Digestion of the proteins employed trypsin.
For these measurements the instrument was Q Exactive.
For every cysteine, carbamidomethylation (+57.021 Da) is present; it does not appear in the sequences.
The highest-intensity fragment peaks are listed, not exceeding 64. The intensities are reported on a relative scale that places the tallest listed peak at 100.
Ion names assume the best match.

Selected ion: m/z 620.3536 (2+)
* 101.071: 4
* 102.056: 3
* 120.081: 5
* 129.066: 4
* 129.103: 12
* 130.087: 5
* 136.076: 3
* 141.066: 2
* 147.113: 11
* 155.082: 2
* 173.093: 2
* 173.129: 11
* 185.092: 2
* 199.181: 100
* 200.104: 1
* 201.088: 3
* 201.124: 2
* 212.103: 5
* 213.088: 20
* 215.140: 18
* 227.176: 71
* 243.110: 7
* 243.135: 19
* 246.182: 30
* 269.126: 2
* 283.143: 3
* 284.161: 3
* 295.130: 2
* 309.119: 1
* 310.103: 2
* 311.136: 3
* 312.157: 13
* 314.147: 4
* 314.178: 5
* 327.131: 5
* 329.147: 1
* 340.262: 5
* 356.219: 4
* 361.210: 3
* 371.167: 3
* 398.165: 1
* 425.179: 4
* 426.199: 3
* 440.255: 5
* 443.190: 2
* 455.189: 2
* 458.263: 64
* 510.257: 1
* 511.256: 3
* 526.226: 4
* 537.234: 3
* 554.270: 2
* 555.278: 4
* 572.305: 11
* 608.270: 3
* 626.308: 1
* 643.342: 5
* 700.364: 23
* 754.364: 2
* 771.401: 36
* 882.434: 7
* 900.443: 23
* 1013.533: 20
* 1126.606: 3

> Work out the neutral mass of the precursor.
1238.693 Da. Working: subtract the proton mass 1.00728 from the m/z, then multiply by 2.

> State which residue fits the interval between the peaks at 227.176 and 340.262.
The observed gap, 113.086, agrees with the residue mass of leucine or isoleucine (L/I), 113.084.

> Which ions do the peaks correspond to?
int. AG-CO at 101.071; immonium E at 102.056; int. AG at 129.066; y(1)-H2O at 129.103; y(1)-NH3 at 130.087; y(1) at 147.113; int. EA-CO at 173.093; int. PD-CO at 185.092; a(2) at 199.181; int. AGA at 200.104; int. EA at 201.088; int. NP at 212.103; int. PD at 213.088; int. LE-CO at 215.140; b(2) at 227.176; int. GAN at 243.110; int. LE at 243.135; y(2) at 246.182; int. ANP at 283.143; int. PDV at 312.157; int. AGAN at 314.147; int. NPD at 327.131; int. EAGA at 329.147; b(3) at 340.262; int. LLE at 356.219; y(3) at 361.210; int. ANPD at 398.165; int. NPDV at 426.199; y(4)-H2O at 440.255; y(4) at 458.263; y(5)-NH3 at 555.278; y(5) at 572.305; y(6) at 643.342; y(7) at 700.364; y(8) at 771.401; y(9)-H2O at 882.434; y(9) at 900.443; y(10) at 1013.533; y(11) at 1126.606

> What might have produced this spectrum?
ILLEAGANPDVK
Match probability: 99%

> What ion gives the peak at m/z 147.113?
Ion: y(1). m/z: 147.113. Corresponds to the last residue (K), charge 1+.